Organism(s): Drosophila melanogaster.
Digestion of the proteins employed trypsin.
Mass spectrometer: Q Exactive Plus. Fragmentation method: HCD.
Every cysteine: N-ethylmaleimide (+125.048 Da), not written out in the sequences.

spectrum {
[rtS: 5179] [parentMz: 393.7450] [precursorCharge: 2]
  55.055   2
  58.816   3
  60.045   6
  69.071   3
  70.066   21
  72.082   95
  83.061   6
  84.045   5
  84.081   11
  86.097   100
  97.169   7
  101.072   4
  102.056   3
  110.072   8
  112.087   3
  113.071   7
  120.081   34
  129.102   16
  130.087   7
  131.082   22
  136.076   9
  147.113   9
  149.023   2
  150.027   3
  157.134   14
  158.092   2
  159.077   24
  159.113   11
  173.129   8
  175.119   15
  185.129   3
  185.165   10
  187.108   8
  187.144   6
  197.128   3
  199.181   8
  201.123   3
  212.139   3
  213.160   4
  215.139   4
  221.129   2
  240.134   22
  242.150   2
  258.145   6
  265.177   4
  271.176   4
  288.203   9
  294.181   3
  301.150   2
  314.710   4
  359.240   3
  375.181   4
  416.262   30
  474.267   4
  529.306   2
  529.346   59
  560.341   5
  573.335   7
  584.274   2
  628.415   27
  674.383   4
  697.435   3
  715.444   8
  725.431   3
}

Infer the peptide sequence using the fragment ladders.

The neutral mass is 785.475 Da for the 2+ precursor at m/z 393.7450.

y ions: C-terminus first, starting mass water plus a proton (19.018):
y1 175.119: +156.101 = R
y2 288.203: +113.084 = L/I
y3 416.262: +128.059 = Q
y4 529.346: +113.084 = L/I
y5 628.415: +99.069 = V
y6 715.444: +87.029 = S
Between the last y ion and the whole peptide (MH+): 71.04 = A

The b series is read from the N-terminus and starts from a proton (1.007):
b2 159.077: +158.070 = a gap that may be A + S, or G + T (this step gives no order)
b3 258.145: +99.068 = V

The peptide in the match is ASVLQLR, at 785.476 Da by calculation. The masses do not tell L from I, so that choice is not read from the ladders.

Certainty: firm
Peaks accounted for: 60.045 -> immonium S | 72.082 -> immonium V | 84.045 -> immonium Q-NH3 | 86.097 -> immonium L/I | 101.072 -> immonium Q | 112.087 -> immonium R-NH3 | 131.082 -> a2 | 158.092 -> y1-NH3 | 159.077 -> b2 | 159.113 -> SV-CO internal | 175.119 -> y1 | 185.165 -> VL-CO internal | 187.108 -> SV internal | 213.160 -> VL internal | 240.134 -> b3-H2O | 242.150 -> LQ internal | 258.145 -> b3 | 265.177 -> y4++ | 271.176 -> y2-NH3 | 288.203 -> y2 | 314.710 -> y5++ | 416.262 -> y3 | 529.346 -> y4 | 628.415 -> y5 | 697.435 -> y6-H2O | 715.444 -> y6